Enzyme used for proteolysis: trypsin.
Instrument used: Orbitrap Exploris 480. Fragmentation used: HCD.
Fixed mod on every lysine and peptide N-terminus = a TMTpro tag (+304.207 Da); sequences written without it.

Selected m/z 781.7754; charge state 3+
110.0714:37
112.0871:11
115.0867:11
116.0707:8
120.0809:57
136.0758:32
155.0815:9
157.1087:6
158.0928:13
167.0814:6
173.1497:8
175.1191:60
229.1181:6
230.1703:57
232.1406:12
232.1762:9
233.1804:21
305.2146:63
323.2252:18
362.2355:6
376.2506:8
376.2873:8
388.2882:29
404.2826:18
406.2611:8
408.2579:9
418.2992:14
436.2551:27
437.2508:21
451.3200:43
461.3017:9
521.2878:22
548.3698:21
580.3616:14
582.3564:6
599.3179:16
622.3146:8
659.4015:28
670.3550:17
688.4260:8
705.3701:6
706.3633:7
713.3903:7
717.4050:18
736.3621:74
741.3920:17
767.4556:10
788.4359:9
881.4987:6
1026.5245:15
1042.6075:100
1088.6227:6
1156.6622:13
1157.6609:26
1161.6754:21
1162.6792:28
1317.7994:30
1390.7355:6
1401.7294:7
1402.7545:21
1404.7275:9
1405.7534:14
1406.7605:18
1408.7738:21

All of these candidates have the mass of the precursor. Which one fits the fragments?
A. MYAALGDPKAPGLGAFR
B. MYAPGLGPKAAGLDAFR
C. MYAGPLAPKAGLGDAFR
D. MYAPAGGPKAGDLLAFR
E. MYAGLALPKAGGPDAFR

A
How many b and y ions does each candidate match? 10 for A, 4 for B, 4 for C, 4 for D and 4 for E.

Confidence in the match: 99%
Peak labels: y1 at 175.12 | y7 at 717.41 | y8 at 788.44 | y10 at 1317.80 | y10²⁺ at 659.40 | b1 at 436.26 | b2 at 599.32 | b3 at 670.36 | b4 at 741.39 | b7 at 1026.52 | y1-H2O at 157.11 | y1-NH3 at 158.09 | a1 at 408.26 | immonium R-NH3 at 112.09 | immonium F at 120.08 | immonium Y at 136.08 | whole tag at 305.21